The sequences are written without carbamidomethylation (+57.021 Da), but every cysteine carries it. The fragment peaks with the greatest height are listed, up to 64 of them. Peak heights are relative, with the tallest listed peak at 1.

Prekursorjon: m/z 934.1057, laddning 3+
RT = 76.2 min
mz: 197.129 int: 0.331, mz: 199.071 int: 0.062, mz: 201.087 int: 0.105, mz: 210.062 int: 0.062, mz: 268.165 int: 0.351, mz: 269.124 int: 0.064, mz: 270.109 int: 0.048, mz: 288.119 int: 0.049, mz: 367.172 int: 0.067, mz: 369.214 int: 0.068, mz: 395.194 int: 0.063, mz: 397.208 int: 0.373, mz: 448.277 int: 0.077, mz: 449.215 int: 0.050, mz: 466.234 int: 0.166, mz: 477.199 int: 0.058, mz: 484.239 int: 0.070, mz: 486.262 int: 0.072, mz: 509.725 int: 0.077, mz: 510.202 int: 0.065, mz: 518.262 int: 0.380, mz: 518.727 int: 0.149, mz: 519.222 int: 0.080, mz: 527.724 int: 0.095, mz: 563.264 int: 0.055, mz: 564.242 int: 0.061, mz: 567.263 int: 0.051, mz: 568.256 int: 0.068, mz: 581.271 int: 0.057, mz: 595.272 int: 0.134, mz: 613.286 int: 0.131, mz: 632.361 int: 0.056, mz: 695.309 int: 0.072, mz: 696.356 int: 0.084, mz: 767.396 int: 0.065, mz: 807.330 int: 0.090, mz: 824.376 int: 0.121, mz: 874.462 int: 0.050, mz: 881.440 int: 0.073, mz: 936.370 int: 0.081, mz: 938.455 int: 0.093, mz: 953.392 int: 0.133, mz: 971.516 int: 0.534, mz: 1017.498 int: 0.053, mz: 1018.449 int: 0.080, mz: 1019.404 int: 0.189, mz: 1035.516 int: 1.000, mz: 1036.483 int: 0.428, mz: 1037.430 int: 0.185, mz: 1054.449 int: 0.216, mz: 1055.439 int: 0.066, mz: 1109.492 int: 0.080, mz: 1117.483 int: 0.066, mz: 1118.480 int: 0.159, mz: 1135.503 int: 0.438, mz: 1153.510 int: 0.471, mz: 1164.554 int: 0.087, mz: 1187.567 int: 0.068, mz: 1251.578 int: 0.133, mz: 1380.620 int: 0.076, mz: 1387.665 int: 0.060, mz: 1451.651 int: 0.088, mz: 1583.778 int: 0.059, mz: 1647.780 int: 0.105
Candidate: QTHVDNEETVPVAESEPGNATM[+15.9949]STLK
Conf.: almost certain, 99%
Chemical formula: C115H186N32O47S; Error: +3.0 ppm; Bonds covered: 17 of 25; Order not shown by the fragments: Q1-H3, P11-V12, T21-M22, S23-K26
Ions assigned: 448.277 = y4; 696.356 = y6; 767.396 = y7; 881.440 = y8; 938.455 = y9; 1035.516 = y10; 518.262 = y10++; 1164.554 = y11; 1251.578 = y12; 1380.620 = y13; 1451.651 = y14; 1647.780 = y16; 367.172 = b3; 466.234 = b4; 581.271 = b5; 695.309 = b6; 953.392 = b8; 477.199 = b8++; 1054.449 = b9; 527.724 = b9++; 1153.510 = b10; 632.361 = y6-CH4SO; 874.462 = y9-CH4SO; 971.516 = y10-CH4SO; 1017.498 = y10-H2O; 486.262 = y10-CH4SO++; 1387.665 = y14-CH4SO; 1583.778 = y16-CH4SO; 449.215 = b4-NH3; 563.264 = b5-H2O; 564.242 = b5-NH3; 807.330 = b7-NH3; 936.370 = b8-NH3; 1037.430 = b9-NH3; 518.727 = b9-H2O++; 519.222 = b9-NH3++; 1135.503 = b10-H2O; 568.256 = b10-H2O++; 197.129 = int(VP); 201.087 = int(AE); 268.165 = int(PVA); 269.124 = int(PGN); 270.109 = int(AES-H2O); 288.119 = int(AES); 397.208 = int(PVAE); 484.239 = int(PVAES)

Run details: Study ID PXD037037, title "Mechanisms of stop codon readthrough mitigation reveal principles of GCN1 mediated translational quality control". Species in the dataset: Caenorhabditis elegans and Homo sapiens. The peptides result from digestion with trypsin. The fragmentation method was HCD, and the measurements were made on Q Exactive HF.